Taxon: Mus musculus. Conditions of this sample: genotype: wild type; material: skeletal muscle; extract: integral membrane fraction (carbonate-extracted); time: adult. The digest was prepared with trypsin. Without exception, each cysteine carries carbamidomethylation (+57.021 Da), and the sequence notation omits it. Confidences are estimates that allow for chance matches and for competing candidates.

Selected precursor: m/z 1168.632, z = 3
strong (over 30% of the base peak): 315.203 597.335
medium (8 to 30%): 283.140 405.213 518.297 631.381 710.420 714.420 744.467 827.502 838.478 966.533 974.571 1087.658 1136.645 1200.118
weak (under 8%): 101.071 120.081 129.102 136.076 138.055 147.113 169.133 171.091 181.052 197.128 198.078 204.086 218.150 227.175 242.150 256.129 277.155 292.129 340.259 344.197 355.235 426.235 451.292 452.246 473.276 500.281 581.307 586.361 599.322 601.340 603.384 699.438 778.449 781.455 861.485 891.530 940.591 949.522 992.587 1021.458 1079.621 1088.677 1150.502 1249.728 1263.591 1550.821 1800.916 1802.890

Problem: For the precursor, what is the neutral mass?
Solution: First m/z − 1.00728, then × 3: 3502.874 Da.

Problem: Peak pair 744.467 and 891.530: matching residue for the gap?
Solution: It works out to 147.063, which fits phenylalanine (F) (residue mass 147.068).

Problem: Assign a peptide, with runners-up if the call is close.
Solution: LYQLLLFTLPGTPVFSYGDELGLQGALPGQPAK (confidence 0.99)

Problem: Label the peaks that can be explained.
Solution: 147.113 y1 +K | 218.150 y2 +A | 315.203 y3 +P | 500.281 y5 +GQ | 597.335 y6 +P | 710.420 y7 +L | 781.455 y8 +A | 838.478 y9 +G | 966.533 y10 +Q | 1079.621 y11 +L | 1136.645 y12 +G | 1249.728 y13 +L | 1550.821 y16 +GDE | 1800.916 y18 +SY | 1200.118 y24^2 | 277.155 b2 +LY | 405.213 b3 +Q | 518.297 b4 +L | 631.381 b5 +L | 744.467 b6 +L | 891.530 b7 +F | 992.587 b8 +T | 129.102 y1-H2O | 426.235 y4-NH3 | 974.571 b8-H2O | 1087.658 b9-H2O | 603.384 a5 | 169.133 internal PV-CO | 197.128 internal PV | 227.175 internal LL | 242.150 internal QL | 256.129 internal PGT | 283.140 internal PGQ | 292.129 internal YQ | 340.259 internal LLL | 344.197 internal PVF | 355.235 internal QLL | 599.322 internal PGTPVF | 101.071 imm Q | 120.081 imm F | 136.076 imm Y